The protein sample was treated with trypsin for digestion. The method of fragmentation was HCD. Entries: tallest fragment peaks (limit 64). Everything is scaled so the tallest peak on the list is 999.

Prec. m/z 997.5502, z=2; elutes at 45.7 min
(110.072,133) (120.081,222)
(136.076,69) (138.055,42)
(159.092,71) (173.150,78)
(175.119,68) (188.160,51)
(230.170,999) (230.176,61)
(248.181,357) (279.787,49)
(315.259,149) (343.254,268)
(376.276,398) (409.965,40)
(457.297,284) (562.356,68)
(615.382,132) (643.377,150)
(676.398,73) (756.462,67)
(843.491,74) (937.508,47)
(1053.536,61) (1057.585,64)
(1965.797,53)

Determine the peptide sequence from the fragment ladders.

The precursor, m/z 997.5502 with charge state 2+, has neutral mass 1993.086 Da.

y ladder, read from the C-terminal end, beginning with water plus a proton (19.018):
y1 376.276: +357.258 = K(+229.16)
y2 562.356: +186.080 = W
y3 676.398: +114.042 = N
y5 937.508: +261.110 = maybe F + N; order not shown
Going from the last y ion to the whole peptide (MH+): 1056.59 = an unread stretch

For the b series, read from the N-terminus and start from a proton (1.007):
b1 343.254: +342.247 = L/I with the terminal +229.16
b2 457.297: +114.043 = N
b3 643.377: +186.080 = W
b4 756.462: +113.085 = L/I
b5 843.491: +87.029 = S
b7 1057.585: +214.094 = maybe D + V; order not shown

Reading, N- to C-terminus: (tmt)-LNWLS{214.094}{261.110}NWK(tmt) (unresolved stretches are given as masses). Mass does not tell L from I, so L stands for either.

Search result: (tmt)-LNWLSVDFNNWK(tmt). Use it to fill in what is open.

214.094: VD, 214.095 by calculation
261.110: FN, 261.111 by calculation
Its calculated mass is 1993.083 Da, and the precursor gives 1993.086.

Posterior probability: 99%
Peak annotations:
F immonium: 120.081
W immonium: 159.092
cleaved tag: 230.170
a1: 315.259
b1: 343.254
y1: 376.276
b2: 457.297
y2: 562.356
a3: 615.382
b3: 643.377
y3: 676.398
b4: 756.462
b5: 843.491
y5: 937.508
b7: 1057.585